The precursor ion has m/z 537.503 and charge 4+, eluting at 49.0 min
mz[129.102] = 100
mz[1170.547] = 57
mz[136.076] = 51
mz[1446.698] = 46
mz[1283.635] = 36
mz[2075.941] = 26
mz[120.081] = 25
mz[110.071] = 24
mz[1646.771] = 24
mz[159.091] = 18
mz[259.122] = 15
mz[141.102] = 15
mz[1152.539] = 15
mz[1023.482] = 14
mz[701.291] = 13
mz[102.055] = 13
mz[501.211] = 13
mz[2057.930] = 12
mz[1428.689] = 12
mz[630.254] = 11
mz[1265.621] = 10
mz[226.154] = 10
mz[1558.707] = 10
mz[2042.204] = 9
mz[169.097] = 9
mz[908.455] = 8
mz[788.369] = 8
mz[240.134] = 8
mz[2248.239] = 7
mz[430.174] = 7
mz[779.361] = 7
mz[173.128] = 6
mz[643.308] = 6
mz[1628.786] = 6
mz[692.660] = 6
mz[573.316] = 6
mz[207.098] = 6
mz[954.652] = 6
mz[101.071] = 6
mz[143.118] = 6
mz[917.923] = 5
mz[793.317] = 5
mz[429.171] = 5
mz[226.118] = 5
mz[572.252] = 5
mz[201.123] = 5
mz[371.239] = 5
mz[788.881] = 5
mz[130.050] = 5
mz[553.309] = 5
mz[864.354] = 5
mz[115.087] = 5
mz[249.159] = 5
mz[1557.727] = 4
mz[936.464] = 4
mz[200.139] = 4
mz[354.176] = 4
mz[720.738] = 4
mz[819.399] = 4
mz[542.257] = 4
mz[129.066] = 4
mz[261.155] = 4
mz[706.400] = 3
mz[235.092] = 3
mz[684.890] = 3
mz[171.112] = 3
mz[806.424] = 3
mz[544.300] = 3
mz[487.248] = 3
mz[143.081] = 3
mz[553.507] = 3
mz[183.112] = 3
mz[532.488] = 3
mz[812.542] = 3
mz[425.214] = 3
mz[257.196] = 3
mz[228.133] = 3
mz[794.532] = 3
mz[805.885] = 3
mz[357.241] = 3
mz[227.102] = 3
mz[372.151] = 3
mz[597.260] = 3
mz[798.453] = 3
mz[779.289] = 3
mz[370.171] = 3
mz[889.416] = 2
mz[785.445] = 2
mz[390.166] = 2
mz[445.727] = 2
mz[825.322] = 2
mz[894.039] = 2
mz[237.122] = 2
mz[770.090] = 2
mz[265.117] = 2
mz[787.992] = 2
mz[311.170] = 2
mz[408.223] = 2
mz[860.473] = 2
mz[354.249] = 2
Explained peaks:
y2	235.092
y3	372.151
y4	429.171
y5	542.257
y6	643.308
y8	908.455
y9	1023.482
y10	1170.547
y11	1283.635
y12	1446.698
y13²⁺	788.369
y14	1646.771
y15²⁺	889.416
y16²⁺	917.923
y19	2075.941
y19³⁺	692.660
b2	169.097
b3	226.118
b5	370.171
b6	501.211
b7	572.252
b8	701.291
b9	864.354
y1-H2O	130.050
y8-H2O²⁺	445.727
y10-H2O	1152.539
y11-H2O	1265.621
y12-H2O	1428.689
y13-H2O	1557.727
y13-NH3	1558.707
y13-H2O²⁺	779.361
y19-H2O	2057.930
a2	141.102
internal LG-CO	143.118
internal LG	171.112
internal PGSGM	430.174
imm E	102.055
imm H	110.071
imm F	120.081
imm Y	136.076
Rank 1: APGSGMAEYLFDKHTLGHSE - near certain, 99%
PTMs: none
Calculated monoisotopic mass: 2145.9790 Da
Matched intensity: 59%
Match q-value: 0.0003
Neutral mass: 2145.983 Da
Order not fixed by the main ion series: K13-H14, S19-E20

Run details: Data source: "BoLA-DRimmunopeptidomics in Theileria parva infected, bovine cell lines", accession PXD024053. Taxonomy: Bos taurus. Undigested sample; no protease applied.